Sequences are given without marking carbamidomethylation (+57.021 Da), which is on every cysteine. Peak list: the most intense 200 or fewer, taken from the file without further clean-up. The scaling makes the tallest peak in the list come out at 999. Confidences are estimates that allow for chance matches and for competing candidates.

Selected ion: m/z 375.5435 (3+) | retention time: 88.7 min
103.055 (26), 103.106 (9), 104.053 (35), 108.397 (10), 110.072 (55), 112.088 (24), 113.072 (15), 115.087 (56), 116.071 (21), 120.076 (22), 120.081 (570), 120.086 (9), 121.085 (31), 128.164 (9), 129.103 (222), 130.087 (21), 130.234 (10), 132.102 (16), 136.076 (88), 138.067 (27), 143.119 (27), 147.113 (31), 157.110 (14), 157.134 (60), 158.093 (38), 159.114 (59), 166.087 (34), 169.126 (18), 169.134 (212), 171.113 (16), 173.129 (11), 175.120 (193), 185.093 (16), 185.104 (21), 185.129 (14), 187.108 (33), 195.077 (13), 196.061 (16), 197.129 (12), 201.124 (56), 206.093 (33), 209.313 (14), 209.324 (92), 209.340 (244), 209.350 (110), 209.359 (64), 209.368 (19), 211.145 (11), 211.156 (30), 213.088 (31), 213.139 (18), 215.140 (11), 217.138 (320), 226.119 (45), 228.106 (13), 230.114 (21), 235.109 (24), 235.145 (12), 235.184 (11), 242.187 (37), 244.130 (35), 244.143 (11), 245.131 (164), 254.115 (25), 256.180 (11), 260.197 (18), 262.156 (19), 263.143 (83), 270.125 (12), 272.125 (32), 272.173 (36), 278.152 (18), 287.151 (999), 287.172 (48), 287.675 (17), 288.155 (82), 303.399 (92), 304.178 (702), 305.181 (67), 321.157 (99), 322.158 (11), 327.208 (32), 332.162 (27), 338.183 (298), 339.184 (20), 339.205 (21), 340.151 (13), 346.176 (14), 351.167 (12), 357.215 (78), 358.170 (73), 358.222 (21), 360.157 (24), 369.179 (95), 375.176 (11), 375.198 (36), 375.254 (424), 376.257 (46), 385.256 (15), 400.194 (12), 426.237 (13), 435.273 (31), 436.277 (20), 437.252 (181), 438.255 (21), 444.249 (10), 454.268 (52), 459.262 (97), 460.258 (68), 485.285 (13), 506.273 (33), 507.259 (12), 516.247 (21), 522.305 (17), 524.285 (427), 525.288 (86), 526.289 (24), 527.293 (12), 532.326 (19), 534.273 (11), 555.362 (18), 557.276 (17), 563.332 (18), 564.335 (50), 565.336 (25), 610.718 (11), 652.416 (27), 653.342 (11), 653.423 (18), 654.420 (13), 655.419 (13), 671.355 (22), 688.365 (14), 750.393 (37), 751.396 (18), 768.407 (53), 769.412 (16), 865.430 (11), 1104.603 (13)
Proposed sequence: LKDPFSVYR (0.99)
Mods: none; Chemical formula: C53H81N13O14; Cleavages seen: 8 of 8; Protein: Succinate dehydrogenase [ubiquinone] iron-sulfur subunit, mitochondrial (SdhB, P21914); Protein positions: 243-251; Observed mass: 1123.609 Da; Residues the ladder does not order: none
Fragment matches:
175.12  y(1)
338.18  y(2)
437.25  y(3)
524.29  y(4)
671.36  y(5)
768.41  y(6)
506.27  y(8)^2
242.19  b(2)
357.22  b(3)
454.27  b(4)
688.37  b(6)
157.11  y(1)-H2O
158.09  y(1)-NH3
321.16  y(2)-NH3
507.26  y(4)-NH3
653.34  y(5)-H2O
750.39  y(6)-H2O
865.43  y(7)-H2O
339.21  b(3)-H2O
332.16  internal-PFS
360.16  internal-DPF
112.09  imm(R-NH3)
120.08  imm(F)
136.08  imm(Y)
121.09  imm(F) M+1
322.16  y(2)-NH3 M+1
339.18  y(2) M+1
438.26  y(3) M+1
525.29  y(4) M+1
526.29  y(4) M+2
527.29  y(4) M+3
751.40  y(6)-H2O M+1
769.41  y(6) M+1

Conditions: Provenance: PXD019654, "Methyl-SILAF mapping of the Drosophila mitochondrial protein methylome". Origin (species): Drosophila melanogaster. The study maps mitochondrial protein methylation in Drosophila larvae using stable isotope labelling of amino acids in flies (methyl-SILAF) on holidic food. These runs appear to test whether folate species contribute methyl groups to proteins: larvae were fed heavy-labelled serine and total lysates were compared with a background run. Digestion was done with trypsin. Fragmentation mode: HCD.